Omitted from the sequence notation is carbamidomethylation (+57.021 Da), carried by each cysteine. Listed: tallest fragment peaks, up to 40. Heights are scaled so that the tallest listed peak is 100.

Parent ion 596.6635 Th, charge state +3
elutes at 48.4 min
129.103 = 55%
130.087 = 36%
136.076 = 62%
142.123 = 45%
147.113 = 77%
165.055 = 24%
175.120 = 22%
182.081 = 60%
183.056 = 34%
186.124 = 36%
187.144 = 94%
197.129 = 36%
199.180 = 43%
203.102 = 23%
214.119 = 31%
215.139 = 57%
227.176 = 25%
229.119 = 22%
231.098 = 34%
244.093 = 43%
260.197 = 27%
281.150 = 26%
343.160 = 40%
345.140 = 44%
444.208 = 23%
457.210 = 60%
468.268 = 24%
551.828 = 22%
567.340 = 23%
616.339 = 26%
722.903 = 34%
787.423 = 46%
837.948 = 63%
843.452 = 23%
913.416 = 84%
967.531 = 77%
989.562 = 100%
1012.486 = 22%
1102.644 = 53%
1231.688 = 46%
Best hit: ITENVELGTTNKDLIK
Conf.: near certain, 99%
Modifications: none; Theoretical neutral mass: 1786.9676 Da; Intensity explained: 64%; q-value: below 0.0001; Neutral mass: 1786.969 Da
Annotation:
989.56 y9+
187.14 y3++
147.11 y1+
837.95 y15++
215.14 b2+
129.10 y1-H2O+
1102.64 y10+
1231.69 y11+
787.42 y14++
345.14 int. TEN
244.09 int. EN
199.18 int. LI-CO
343.16 int. ENV
186.12 int. NV-CO
130.09 y1-NH3+
197.13 b2-H2O+
231.10 int. TE
722.90 y13++
214.12 int. NV
260.20 y2+
227.18 int. LI
203.10 int. TT
444.21 int. TENV
229.12 int. VE
551.83 y10++

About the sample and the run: Sample source (organism): Ectocarpus siliculosus. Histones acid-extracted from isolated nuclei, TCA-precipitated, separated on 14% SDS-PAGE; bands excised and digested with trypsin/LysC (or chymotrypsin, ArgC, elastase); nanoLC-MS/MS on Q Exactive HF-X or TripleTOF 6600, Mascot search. Experimental condition: strain: Ec32; material: histones from isolated nuclei; extract: acid-extracted histones, SDS-PAGE gel band, protease digest. The enzyme used for digestion was trypsin. How were the spectra acquired? On Q Exactive HF-X, using HCD.